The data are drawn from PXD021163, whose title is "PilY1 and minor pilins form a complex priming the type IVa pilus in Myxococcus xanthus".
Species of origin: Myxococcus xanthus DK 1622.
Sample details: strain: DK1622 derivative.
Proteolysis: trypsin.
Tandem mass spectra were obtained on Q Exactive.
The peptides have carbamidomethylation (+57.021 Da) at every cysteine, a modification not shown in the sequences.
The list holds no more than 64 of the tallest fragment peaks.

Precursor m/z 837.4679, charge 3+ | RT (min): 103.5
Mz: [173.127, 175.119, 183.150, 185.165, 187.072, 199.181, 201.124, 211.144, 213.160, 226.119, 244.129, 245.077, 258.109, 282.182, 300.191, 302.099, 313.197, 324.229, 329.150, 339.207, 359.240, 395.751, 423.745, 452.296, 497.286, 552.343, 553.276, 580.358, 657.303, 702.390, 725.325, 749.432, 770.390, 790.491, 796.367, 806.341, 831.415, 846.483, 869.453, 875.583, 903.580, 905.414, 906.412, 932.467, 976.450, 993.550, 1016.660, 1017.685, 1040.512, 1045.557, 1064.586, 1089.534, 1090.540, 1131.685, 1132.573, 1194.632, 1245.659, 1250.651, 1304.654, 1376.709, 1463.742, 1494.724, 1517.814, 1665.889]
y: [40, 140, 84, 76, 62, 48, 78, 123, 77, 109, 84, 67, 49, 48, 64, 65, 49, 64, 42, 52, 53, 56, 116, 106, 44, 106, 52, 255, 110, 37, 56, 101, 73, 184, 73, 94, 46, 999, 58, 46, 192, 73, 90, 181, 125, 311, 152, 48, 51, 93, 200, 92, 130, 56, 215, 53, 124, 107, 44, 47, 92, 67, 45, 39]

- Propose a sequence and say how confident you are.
  GVRPAVPLLIDEGEAFPGSFVIAR
How sure: 99%

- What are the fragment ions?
  y1	175.119
internal PL-CO	183.150
internal VI-CO	185.165
internal EG	187.072
internal PL	211.144
internal VI	213.160
internal DE	245.077
internal GEA	258.109
internal DEG	302.099
b3	313.197
internal PLL	324.229
b7 2+	339.207
y3	359.240
b8 2+	395.751
y8 2+	423.745
b9 2+	452.296
y9 2+	497.286
b6	580.358
y7	749.432
b8	790.491
y8	846.483
a9	875.583
b9	903.580
y9	993.550
b10	1016.660
y10	1064.586
b11	1131.685
y12	1250.651
y14	1494.724
b15	1517.814

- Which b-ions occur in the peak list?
  b3, b6, b7, b8, b9, b10, b11 and b15.

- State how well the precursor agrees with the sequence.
  theoretical_mz=837.4637; error=+5.0 ppm.

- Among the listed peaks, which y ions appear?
  y1, y3, y7, y8, y9, y10, y12 and y14.

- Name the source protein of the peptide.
  GST N-terminal domain-containing protein (MXAN_6790, Q1CXG6), residues 60 to 83.